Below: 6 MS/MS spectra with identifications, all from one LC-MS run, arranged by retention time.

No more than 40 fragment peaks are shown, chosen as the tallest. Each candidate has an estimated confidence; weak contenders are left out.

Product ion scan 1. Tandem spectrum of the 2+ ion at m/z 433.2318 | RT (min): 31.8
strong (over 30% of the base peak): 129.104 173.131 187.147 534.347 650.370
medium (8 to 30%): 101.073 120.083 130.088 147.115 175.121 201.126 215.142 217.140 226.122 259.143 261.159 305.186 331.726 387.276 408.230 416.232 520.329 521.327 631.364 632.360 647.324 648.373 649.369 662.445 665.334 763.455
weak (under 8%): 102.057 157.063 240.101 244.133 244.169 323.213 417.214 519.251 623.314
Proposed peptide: SLEQFNK
Match confidence: confident, 99%
Assigned peaks: 101.073 = immonium Q | 102.057 = immonium E | 120.083 = immonium F | 129.104 = y1-H2O+ | 130.088 = y1-NH3+ | 147.115 = y1+ | 173.131 = a2+ | 201.126 = b2+ | 244.133 = y2-NH3+ | 261.159 = y2+ | 408.230 = y3+ | 647.324 = y5-H2O+ | 665.334 = y5+

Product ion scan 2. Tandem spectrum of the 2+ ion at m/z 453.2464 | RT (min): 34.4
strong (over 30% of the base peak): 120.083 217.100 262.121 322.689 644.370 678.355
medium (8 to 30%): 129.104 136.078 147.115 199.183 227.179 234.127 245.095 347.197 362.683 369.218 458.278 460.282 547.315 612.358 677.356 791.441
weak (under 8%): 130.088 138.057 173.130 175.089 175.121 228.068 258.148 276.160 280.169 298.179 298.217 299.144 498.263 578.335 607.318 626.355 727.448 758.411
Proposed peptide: FNPSLAEK
Match confidence: confident, 99%
Assigned peaks: 120.083 = immonium F | 129.104 = y1-H2O+ | 130.088 = y1-NH3+ | 147.115 = y1+ | 234.127 = a2+ | 245.095 = b2-NH3+ | 258.148 = y2-H2O+ | 262.121 = b2+ | 276.160 = y2+ | 280.169 = internal-PSL-H2O | 298.179 = internal-PSL | 322.689 = y6++ | 347.197 = y3+ | 369.218 = internal-PSLA | 460.282 = y4+ | 498.263 = internal-PSLAE | 547.315 = y5+ | 626.355 = y6-H2O+ | 644.370 = y6+ | 758.411 = y7+

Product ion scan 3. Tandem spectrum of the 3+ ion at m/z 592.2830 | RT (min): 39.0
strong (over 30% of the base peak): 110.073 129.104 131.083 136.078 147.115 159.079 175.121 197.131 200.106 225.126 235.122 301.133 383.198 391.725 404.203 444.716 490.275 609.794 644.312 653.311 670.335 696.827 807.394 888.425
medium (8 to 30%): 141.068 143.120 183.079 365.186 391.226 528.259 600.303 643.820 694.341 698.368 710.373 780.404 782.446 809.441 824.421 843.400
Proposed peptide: [Gln->pyro-Glu]-QLGTSSYTFHGAEHTR
Match confidence: confident, 99%
Assigned peaks: 110.073 = immonium H | 131.083 = internal-GT-CO | 136.078 = immonium Y | 141.068 = internal-GT-H2O | 159.079 = internal-GT | 175.121 = y1+ | 197.131 = a2+ | 225.126 = b2+ | 365.186 = b4-H2O+ | 383.198 = b4+ | 404.203 = y7++ | 528.259 = y9++ | 609.794 = y10++ | 653.311 = y11++ | 670.335 = y6+ | 696.827 = y12++ | 807.394 = y7+

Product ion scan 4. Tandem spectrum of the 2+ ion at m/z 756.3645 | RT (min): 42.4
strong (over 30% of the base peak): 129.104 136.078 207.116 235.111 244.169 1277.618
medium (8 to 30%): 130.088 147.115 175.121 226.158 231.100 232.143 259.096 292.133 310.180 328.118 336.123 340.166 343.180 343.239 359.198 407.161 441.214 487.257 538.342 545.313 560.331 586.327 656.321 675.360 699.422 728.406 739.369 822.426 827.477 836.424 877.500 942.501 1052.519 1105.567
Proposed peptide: AYGDYDQLVQDPK
Match confidence: confident, 99%
Assigned peaks: 129.104 = y1-H2O+ | 130.088 = y1-NH3+ | 136.078 = immonium Y | 147.115 = y1+ | 207.116 = a2+ | 226.158 = y2-H2O+ | 235.111 = b2+ | 244.169 = y2+ | 292.133 = b3+ | 336.123 = internal-YGD | 359.198 = y3+ | 407.161 = b4+ | 487.257 = y4+ | 586.327 = y5+ | 827.477 = y7+ | 942.501 = y8+ | 1105.567 = y9+ | 1277.618 = y11+

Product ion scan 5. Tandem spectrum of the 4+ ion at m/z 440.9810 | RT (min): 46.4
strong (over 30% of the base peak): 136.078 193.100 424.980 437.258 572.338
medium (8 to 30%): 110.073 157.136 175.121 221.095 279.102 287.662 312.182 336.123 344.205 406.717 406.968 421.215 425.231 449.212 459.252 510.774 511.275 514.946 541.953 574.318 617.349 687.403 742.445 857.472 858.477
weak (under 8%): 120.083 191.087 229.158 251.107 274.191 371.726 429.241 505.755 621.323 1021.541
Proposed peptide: M[Oxidation]AGDRLDDAIIHYVR
Match confidence: probable, 90%
Assigned peaks: 110.073 = immonium H | 136.078 = immonium Y | 175.121 = y1+ | 191.087 = a2+ | 274.191 = y2+ | 287.662 = y4++ | 344.205 = y5++ | 424.980 = p-CH4SO++++ | 425.231 = p-CH4SO++++ iso1 | 437.258 = y3+ | 514.946 = y13+++ | 574.318 = y4+ | 687.403 = y5+

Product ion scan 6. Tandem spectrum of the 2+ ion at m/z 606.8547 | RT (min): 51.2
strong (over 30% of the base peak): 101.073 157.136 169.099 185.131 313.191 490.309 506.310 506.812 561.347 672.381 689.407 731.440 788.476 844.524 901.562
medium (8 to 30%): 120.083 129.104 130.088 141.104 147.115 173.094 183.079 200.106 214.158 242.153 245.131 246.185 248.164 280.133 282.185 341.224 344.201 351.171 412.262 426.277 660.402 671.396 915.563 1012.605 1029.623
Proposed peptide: EAPALAADILTK
Match confidence: confident, 99%
Assigned peaks: 129.104 = y1-H2O+ | 130.088 = y1-NH3+ | 147.115 = y1+ | 173.094 = a2+ | 183.079 = b2-H2O+ | 248.164 = y2+ | 280.133 = b3-H2O+ | 282.185 = internal-PAL | 351.171 = b4-H2O+ | 506.812 = y10++ | 660.402 = y6+ | 731.440 = y7+ | 844.524 = y8+ | 915.563 = y9+
Further peaks fit a co-eluting peptide: LAQLVQAPFVK, 2+, precursor 607.38. Ions: 185.131 = b2+ | 246.185 = y2+ | 313.191 = b3+ | 426.277 = b4+ | 490.309 = y4+ | 561.347 = y5+ | 689.407 = y6+ | 788.476 = y7+ | 901.562 = y8+ | 1029.623 = y9+

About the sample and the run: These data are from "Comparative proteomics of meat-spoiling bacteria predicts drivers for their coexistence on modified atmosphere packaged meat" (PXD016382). Sample conditions: material: bacterial cells; medium: meat simulation medium; time: exponential growth phase. Peptides were generated by digestion with trypsin. MS/MS on Q Exactive HF-X, fragmentation by HCD.